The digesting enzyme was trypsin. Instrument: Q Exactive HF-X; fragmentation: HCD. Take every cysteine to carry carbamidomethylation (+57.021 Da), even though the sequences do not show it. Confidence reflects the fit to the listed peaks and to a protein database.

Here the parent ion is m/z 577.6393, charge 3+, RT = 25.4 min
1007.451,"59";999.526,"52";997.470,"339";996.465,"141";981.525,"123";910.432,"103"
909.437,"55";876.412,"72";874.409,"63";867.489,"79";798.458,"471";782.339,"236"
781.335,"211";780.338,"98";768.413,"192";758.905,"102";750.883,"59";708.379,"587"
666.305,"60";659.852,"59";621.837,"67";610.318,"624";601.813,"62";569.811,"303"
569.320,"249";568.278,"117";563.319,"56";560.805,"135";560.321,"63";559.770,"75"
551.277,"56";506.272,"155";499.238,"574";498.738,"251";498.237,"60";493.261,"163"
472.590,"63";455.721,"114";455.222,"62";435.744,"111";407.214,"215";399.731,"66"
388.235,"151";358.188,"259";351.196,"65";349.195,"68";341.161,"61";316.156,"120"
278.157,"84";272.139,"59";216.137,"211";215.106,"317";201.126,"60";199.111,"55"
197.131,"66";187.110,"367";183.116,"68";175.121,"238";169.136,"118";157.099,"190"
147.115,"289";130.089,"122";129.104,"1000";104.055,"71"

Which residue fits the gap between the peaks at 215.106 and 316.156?
Gap 101.050: threonine (T), residue mass 101.048.

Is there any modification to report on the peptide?
Yes, list deamidation on N8.

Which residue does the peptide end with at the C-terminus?
The residue is arginine (R).

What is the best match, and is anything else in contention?
1. DVTPVPHN[+0.9840]GCRPPKR (secure, 98%)

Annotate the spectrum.
y1 (175.12); a2 (187.11); b2 (215.11); b3 (316.16); y7^2+ (435.74); y12^3+ (472.59); y8^2+ (493.26); y13^3+ (506.27); y10^2+ (610.32); y11^2+ (659.85); y12^2+ (708.38); y13^2+ (758.91)